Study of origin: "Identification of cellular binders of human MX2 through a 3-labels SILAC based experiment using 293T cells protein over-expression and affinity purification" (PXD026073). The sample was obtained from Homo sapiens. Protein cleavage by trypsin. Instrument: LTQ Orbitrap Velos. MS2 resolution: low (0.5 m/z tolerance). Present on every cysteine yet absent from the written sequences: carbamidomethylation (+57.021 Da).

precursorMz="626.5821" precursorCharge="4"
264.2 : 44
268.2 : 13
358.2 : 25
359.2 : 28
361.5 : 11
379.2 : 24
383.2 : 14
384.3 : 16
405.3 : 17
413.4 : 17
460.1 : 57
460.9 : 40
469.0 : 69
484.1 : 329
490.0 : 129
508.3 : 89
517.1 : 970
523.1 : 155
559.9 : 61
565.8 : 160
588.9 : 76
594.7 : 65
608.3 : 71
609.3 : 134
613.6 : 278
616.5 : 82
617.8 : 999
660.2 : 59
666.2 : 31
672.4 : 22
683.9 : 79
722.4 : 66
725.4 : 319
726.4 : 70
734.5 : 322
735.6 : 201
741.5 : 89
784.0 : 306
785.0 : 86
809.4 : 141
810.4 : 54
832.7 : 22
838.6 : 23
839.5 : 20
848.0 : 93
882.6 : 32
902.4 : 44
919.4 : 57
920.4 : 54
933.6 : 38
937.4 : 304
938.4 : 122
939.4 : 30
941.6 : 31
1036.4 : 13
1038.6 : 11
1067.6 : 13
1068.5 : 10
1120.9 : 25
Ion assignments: 264.2 y2+ +IK(+4) | 379.2 y3+ +D | 508.3 y4+ +E | 722.4 y6+ +TI | 809.4 y7+ +S | 937.4 y8+ +Q | 683.9 b11++ | 734.5 b12++ +T | 490.0 b12+++ | 784.0 b13++ +V | 523.1 b13+++ | 848.0 b14++ +Q | 565.8 b14+++ | 919.4 y8-H2O+ | 725.4 b12-H2O++ | 741.5 b19-H2O+++ | 810.4 y7+ isotope | 938.4 y8+ isotope
Possible peptides:
#1 K(+4)HFGEFFNLNQTVQSTIEDIK(+4) | high, 99%
PTMs: a SILAC label on K1 and a SILAC label on K21
Monoisotopic mass: 2502.2995 Da
Error: -0.1 ppm
Intensity explained: 38%
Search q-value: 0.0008
Taxon: Homo sapiens